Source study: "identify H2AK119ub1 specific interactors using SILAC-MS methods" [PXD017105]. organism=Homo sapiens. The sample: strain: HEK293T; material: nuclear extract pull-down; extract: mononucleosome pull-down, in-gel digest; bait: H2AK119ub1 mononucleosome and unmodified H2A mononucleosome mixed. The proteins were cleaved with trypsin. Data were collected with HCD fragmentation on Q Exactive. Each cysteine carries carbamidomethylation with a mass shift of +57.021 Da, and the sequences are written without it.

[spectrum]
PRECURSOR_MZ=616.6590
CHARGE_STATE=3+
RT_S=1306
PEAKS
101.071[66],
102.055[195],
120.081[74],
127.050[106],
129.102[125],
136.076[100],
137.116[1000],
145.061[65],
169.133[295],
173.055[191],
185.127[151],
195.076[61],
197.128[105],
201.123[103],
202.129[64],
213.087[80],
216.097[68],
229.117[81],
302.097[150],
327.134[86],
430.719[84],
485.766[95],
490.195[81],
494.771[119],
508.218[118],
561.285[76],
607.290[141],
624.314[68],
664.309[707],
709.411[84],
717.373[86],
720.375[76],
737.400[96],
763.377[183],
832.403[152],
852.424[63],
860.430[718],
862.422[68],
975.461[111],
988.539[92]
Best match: K[+8.0142]GSQTNLK[+8.0142]DPVGVYCR[+10.0083] (prob. 0.99)
Modified residues: a heavy SILAC label on K1, a heavy SILAC label on K8 and a heavy SILAC label on R16 | Molecular formula: C59[13C]18H128N16[15N]8O25S | Calculated mass: 1846.9570 Da | Precursor mass error: -1.0 ppm | Intensity explained: 58% | Cleavages seen: 10 of 15 | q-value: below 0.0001 | Protein match: Kinesin-like protein KIF23 (KIF23, Q02241)
Peak labels: y1 = 185.13, y3 = 508.22, y4 = 607.29, y5 = 664.31, y6 = 763.38, y7 = 860.43, y7++ = 430.72, y8 = 975.46, y12++ = 720.38, b6 = 624.31, b7 = 737.40, b9 = 988.54, b9++ = 494.77, b9-H2O++ = 485.77, a7 = 709.41, internal GS-H2O = 127.05, internal GS = 145.06, internal PV-CO = 169.13, internal PV = 197.13, internal DP = 213.09, internal SQ = 216.10, imm Q = 101.07, imm Y = 136.08